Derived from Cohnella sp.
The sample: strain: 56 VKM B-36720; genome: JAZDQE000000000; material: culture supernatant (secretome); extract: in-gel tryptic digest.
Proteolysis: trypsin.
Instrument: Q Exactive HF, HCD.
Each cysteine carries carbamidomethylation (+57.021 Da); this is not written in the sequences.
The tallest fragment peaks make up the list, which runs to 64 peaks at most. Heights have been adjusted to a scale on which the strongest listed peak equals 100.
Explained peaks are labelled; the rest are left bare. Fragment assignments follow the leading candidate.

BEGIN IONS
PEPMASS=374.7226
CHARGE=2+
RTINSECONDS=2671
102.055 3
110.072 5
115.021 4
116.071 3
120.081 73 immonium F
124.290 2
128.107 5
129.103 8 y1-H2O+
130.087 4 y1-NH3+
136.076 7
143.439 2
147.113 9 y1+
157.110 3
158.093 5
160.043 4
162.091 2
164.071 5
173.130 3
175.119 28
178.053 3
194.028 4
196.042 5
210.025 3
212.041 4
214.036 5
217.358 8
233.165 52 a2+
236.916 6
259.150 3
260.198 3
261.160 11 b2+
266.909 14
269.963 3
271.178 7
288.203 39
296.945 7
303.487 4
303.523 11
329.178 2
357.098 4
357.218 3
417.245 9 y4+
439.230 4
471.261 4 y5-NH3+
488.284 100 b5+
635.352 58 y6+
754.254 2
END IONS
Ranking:
  IFAGVNK (95%)
Calculated monoisotopic mass: 747.4279 Da
Intensity explained: 59%
Source protein: Copper amine oxidase-like protein (DFP98_10380, A0A3D9KJ96)